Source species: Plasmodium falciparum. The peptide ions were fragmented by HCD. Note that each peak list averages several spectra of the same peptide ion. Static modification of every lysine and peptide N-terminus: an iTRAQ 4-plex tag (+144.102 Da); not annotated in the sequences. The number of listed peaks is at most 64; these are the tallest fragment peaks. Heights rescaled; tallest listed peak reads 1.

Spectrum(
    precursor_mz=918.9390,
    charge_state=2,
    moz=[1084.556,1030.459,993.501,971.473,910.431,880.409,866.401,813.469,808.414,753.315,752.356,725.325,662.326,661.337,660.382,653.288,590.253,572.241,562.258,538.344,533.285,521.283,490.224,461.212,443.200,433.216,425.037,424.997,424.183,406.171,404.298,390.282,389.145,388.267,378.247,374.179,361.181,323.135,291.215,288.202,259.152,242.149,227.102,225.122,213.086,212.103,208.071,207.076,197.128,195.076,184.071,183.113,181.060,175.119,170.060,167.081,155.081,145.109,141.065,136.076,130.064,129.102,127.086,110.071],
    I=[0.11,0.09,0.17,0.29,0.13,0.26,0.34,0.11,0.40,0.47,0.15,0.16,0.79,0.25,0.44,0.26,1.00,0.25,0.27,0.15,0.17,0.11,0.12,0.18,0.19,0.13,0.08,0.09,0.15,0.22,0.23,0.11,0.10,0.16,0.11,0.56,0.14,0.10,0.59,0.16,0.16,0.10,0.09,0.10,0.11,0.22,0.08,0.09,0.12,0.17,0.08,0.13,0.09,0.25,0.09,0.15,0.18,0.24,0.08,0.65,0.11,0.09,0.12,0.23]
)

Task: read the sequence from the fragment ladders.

A neutral mass of 1835.863 Da follows from the precursor at m/z 918.9390 with charge 2+.

Series: y; read from: C-terminus; start: water plus a proton (19.018):
y1 175.119: +156.101 = R
y2 288.202: +113.083 = L/I
y4 533.285: +245.083 = a gap consistent with M + N
y5 661.337: +128.052 = Q
y6 808.414: +147.077 = F
y7 971.473: +163.059 = Y
y8 1084.556: +113.083 = L/I
What remains between the final y ion and the whole peptide (MH+)? 752.31 = a gap of unknown composition

From a start of one proton (1.007), the b ions read from the N-terminal end:
b1 259.152: +258.145 = N with the terminal +144.10
b2 374.179: +115.027 = D
b3 461.212: +87.033 = S
b4 590.253: +129.041 = E
b5 753.315: +163.062 = Y
b6 866.401: +113.086 = L/I

Together the steps give NDSEYLYFQ[245.083]LR, with each open stretch written as its mass. Any L could be I.

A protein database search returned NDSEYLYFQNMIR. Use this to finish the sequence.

The gap of 245.083 is NM, calculated 245.083.
Calculated mass 1835.863 Da; observed 1835.863 Da.

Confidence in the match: 0.99
Peak labels:
136.076 Y immonium
145.109 intact tag
175.119 y1
259.152 b1
288.202 y2
374.179 b2
433.216 a3
443.200 b3-H2O
461.212 b3
533.285 y4
562.258 a4
572.241 b4-H2O
590.253 b4
661.337 y5
725.325 a5
753.315 b5
808.414 y6
866.401 b6
910.431 prec-NH3²⁺
971.473 y7
1084.556 y8